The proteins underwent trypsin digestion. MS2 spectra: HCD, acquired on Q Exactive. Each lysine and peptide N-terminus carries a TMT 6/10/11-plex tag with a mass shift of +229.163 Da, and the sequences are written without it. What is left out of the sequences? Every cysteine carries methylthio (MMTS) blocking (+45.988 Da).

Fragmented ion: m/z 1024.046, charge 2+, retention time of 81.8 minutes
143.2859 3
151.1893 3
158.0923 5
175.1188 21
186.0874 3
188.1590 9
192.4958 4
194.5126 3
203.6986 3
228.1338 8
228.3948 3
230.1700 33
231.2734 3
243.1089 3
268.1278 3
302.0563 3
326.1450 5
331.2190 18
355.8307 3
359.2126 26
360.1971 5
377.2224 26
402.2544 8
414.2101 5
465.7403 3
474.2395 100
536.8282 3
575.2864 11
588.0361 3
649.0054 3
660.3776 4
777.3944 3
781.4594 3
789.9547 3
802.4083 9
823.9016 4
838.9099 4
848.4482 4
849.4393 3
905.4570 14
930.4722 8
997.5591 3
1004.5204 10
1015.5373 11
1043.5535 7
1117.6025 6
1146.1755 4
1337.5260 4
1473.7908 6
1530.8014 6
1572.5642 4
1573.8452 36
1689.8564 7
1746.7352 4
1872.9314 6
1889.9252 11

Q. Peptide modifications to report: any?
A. Yes, it bears deamidation on N2.

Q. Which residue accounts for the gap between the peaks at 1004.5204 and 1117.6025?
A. The peaks are 113.0821 apart, matching leucine or isoleucine (L/I) with residue mass 113.0841.

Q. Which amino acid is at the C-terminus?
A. Arginine [R].

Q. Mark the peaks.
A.
175.12  y1 +R
360.20  y3 +GQ
777.39  y8
848.45  y9 +A
905.46  y10 +G
1004.52  y11 +V
1117.60  y12 +L
1573.85  y16
359.21  b1 +E
474.24  b2 +N[Deamidated]
575.29  b3 +T
802.41  b5 +LN
930.47  b6 +Q
1043.55  b7 +L
158.09  y1-NH3
414.21  y4-NH3
331.22  a1
1015.54  parent-NH3++
186.09  internal GQ
228.13  internal LN
243.11  internal NQ
230.17  tag ion

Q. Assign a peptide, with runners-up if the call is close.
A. EN[Deamidated]TLNQLVGAAFGAAGQR (prob. 0.99)

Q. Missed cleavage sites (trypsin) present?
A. None.